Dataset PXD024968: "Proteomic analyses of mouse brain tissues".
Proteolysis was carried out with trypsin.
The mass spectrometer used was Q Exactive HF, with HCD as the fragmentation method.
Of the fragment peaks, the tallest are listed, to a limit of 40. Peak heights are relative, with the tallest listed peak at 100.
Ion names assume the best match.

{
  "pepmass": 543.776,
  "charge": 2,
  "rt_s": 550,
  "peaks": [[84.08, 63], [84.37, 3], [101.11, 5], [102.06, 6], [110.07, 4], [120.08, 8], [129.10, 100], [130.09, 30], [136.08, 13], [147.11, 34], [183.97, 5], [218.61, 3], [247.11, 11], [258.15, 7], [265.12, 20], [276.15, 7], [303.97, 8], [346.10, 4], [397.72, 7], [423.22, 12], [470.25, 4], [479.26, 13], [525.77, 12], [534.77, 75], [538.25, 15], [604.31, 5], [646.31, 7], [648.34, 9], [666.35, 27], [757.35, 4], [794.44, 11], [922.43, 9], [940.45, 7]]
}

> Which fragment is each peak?
- y1 +K, 147.11
- y2 +E, 276.15
- y3 +F, 423.22
- y4 +D, 538.25
- y5 +K, 666.35
- y6 +K, 794.44
- y6++, 397.72
- y7++ +Y, 479.26
- b7, 940.45
- y1-H2O, 129.10
- y1-NH3, 130.09
- y2-H2O, 258.15
- y5-H2O, 648.34
- y7-H2O++, 470.25
- b5-H2O, 646.31
- b7-H2O, 922.43
- a1, 102.06
- a2, 265.12
- prec-H2O++, 534.77
- K-NH3 immonium, 84.08
- K immonium, 101.11
- F immonium, 120.08
- Y immonium, 136.08

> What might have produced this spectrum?
EYKKDFEK - 0.99

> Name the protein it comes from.
Nebulin (Neb, A0A571BF58), residues 2340 to 2347.

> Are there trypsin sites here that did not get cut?
The missed-cleavage count is 2, with no cut after K3 and K4.

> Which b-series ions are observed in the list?
b7.

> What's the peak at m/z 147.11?
The peak at m/z 147.11 is the ion y1, which here means the last residue (K), charge 1+.